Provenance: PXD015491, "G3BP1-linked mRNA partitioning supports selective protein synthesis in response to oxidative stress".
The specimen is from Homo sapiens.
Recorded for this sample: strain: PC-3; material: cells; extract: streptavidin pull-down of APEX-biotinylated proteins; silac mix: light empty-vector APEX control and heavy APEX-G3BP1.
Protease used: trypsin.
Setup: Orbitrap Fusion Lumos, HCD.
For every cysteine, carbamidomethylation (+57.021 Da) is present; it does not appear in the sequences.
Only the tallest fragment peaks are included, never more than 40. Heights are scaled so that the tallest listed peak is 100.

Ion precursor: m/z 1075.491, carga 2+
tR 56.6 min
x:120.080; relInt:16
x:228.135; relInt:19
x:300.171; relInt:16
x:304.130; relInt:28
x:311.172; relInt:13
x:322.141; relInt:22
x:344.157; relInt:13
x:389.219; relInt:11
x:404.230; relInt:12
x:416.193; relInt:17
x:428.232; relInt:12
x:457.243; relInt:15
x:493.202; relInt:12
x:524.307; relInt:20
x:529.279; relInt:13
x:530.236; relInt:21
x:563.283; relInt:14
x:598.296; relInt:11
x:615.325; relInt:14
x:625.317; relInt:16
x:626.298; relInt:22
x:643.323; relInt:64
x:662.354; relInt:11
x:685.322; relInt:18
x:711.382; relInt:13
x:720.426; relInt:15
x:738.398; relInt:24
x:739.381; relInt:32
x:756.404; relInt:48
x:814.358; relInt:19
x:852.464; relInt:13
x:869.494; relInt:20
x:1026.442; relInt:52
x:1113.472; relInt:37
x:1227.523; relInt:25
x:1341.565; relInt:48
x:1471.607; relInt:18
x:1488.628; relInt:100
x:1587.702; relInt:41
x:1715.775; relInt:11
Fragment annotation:
- y4, 598.296
- y5 +S, 685.322
- y6 +E, 814.358
- y8 +PD, 1026.442
- y9 +S, 1113.472
- y10 +N, 1227.523
- y11 +N, 1341.565
- y12 +F, 1488.628
- y13 +V, 1587.702
- y14 +Q, 1715.775
- b3 +SSF, 322.141
- b5 +LQ, 563.283
- b6 +V, 662.354
- y12-NH3, 1471.607
- b3-H2O, 304.130
- int QV, 228.135
- int FLQ, 389.219
- F immonium, 120.080
Sequences that fit:
1) SSFLQVFNNSPDESSYYR[+10.0083] (very strong)
Elemental formula: C89[13C]6H134N20[15N]4O33; Monoisotopic mass: 2148.9628 Da; Matched intensity: 53%; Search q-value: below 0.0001; Protein: Protein transport protein Sec23A (SEC23A, Q15436); Location: 587-604; Species: Homo sapiens; Observed mass: 2148.967 Da